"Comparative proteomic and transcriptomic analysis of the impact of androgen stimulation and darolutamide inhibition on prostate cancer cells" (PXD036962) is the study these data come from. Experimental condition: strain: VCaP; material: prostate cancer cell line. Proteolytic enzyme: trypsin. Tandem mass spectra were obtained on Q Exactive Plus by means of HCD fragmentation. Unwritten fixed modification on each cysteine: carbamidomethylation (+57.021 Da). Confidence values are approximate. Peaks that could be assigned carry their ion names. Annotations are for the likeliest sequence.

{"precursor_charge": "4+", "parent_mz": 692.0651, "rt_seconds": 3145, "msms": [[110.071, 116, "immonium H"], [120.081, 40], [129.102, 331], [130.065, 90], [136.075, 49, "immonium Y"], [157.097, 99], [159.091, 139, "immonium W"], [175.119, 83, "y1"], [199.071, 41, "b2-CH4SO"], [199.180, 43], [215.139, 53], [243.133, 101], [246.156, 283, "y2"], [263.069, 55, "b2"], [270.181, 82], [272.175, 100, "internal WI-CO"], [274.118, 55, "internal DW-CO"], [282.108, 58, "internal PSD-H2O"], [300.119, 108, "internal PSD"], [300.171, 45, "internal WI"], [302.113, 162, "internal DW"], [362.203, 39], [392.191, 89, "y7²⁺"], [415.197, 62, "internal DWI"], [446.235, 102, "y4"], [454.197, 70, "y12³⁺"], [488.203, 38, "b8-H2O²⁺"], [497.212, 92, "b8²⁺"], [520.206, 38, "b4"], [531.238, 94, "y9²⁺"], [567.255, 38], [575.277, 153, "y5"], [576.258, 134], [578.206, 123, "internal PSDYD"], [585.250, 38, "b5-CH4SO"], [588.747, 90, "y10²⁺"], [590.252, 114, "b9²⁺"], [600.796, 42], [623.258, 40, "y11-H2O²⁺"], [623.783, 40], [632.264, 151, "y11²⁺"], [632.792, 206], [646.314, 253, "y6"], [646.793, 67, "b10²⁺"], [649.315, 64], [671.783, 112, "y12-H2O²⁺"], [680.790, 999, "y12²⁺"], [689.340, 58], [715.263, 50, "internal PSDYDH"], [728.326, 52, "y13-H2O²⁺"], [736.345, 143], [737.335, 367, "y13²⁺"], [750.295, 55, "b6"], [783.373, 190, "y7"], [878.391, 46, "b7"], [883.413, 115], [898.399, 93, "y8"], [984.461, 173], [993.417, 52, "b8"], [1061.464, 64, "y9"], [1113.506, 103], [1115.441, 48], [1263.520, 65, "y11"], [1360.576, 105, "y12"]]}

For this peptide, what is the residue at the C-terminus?
Arginine, symbol R.

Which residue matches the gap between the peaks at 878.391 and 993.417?
gap=115.026; residue=aspartate (D); residue mass=115.027

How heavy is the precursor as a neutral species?
2764.231 Da, from (m/z − 1.00728) × 4.

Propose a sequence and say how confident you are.
M(+15.99)DKEETKDWILPSDYDHAEAEAR - secure

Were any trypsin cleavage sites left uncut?
2 (after K3 and K7).